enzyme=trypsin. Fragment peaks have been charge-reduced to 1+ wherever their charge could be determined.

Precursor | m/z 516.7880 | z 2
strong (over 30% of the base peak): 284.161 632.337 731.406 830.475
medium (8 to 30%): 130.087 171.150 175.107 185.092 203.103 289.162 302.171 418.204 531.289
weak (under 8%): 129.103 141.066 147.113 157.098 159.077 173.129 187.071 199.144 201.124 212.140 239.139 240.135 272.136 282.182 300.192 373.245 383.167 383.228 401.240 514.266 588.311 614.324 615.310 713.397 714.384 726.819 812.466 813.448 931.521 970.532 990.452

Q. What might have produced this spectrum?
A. TTVVTLENR - 0.99

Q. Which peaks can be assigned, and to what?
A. 171.150 internal VV-CO | 173.129 internal TV-CO | 175.107 a2 | 185.092 b2-H2O | 199.144 internal VV | 201.124 internal TV | 203.103 b2 | 272.136 y2-NH3 | 282.182 internal TVV-H2O | 284.161 b3-H2O | 289.162 y2 | 300.192 internal TVV | 302.171 b3 | 373.245 a4 | 383.228 b4-H2O | 401.240 b4 | 418.204 y3 | 514.266 y4-NH3 | 531.289 y4 | 614.324 y5-H2O | 615.310 y5-NH3 | 632.337 y5 | 713.397 y6-H2O | 714.384 y6-NH3 | 731.406 y6 | 812.466 y7-H2O | 813.448 y7-NH3 | 830.475 y7 | 931.521 y8

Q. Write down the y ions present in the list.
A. y2, y3, y4, y5, y6, y7 and y8.

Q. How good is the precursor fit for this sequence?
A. Against the calculated m/z of 516.7878, the error is +0.3 ppm.

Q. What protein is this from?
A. Centrosomin isoform X1 (LOC113501081, A0A7E5WBV2, Trichoplusia ni), residues 506 to 514.